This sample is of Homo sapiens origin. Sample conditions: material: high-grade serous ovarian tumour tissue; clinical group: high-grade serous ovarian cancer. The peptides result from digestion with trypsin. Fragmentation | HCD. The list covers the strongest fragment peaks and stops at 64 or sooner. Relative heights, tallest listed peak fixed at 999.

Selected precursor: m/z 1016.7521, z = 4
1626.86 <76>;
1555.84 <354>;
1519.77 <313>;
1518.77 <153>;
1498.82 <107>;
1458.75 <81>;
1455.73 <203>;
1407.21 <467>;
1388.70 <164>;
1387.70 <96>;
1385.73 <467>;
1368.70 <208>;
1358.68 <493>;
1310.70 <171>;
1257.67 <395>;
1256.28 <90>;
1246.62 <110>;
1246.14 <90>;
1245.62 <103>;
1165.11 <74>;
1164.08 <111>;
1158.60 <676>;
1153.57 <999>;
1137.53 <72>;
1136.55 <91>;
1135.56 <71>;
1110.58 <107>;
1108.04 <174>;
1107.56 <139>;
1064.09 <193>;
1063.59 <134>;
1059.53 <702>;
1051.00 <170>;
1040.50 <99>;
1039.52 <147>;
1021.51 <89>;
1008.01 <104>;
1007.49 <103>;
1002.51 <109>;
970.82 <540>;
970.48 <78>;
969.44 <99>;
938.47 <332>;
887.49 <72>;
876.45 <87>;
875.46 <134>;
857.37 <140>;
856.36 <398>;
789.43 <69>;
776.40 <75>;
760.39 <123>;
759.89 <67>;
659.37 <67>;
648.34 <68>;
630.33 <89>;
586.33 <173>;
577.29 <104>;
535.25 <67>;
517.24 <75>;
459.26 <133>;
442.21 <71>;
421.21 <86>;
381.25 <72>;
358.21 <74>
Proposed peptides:
1) LALPGHAESYNPPPEYLLSEEERLAWEQQEPGERK with an M+1 precursor (prob. 90%)
Modified residues: none; Chemical formula: C181H272N48O59; Matched intensity: 41%; Bond coverage: 14 of 34; Source protein: Ribosome biogenesis protein BOP1 (BOP1, Q14137); Residues: 305-339; Species: Homo sapiens
Ions assigned:
586.33  y5
1626.86  y13
1007.49  y16^2
1051.00  y17^2
1107.56  y18^2
1164.08  y19^2
776.40  y19^3
1245.62  y20^2
1358.68  y22^2
1407.21  y23^2
938.47  y23^3
1455.73  y24^2
970.82  y24^3
970.48  y33^4
789.43  b8
876.45  b9
1039.52  b10
1153.57  b11
577.29  b11^2
1021.51  b10-H2O
1135.56  b11-H2O
1136.55  b11-NH3
421.21  int PPPE